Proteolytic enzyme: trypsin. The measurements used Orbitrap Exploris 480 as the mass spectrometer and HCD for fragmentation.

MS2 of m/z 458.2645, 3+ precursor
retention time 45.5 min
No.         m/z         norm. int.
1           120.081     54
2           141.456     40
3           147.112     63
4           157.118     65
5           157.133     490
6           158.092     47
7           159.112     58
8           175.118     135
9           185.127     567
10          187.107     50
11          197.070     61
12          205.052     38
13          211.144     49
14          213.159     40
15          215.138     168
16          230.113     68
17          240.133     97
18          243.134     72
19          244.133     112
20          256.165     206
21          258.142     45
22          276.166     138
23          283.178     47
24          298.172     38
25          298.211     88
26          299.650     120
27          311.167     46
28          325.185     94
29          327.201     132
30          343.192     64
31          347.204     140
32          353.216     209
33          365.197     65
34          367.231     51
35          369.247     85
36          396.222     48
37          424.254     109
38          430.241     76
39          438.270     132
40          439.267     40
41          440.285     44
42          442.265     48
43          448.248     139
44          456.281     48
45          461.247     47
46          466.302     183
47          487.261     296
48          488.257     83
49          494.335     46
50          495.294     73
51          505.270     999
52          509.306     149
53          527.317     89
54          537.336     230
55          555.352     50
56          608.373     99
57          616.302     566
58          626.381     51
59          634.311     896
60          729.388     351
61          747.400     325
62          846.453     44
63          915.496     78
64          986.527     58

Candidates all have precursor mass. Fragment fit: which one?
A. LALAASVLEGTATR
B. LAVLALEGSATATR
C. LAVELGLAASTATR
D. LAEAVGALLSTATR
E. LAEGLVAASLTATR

LALAASVLEGTATR, listed as A. Counting the matched b and y ions gives 14 for A, 5 for B, 5 for C, 5 for D and 5 for E.

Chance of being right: 99%
Ion assignments: y5 505.270 | y6 634.311 | b2 185.127 | y6-H2O 616.302 | a2 157.133 | y7-H2O 729.388 | y7 747.400 | y5-H2O 487.261 | int. ALA 256.165 | int. LE-CO 215.138 | b6-H2O 509.306 | y3 347.204 | y4 448.248 | y2 276.166 | y1 175.118 | int. ALAA 327.201 | y5-H2O^2 244.133 | b7-H2O 608.373 | int. ASV-H2O 240.133 | b6 527.317 | b3 298.211 | b4 369.247 | y9-H2O 915.496 | y4-H2O 430.241 | int. LE 243.134 | int. AAS 230.113 | y7-H2O^2 365.197 | y10-H2O 986.527 | int. SV-CO 159.112 | b7 626.381 | int. SV 187.107 | y1-NH3 158.092 | int. ASV 258.142 | y8 846.453 | b5 440.285 | int. VL 213.159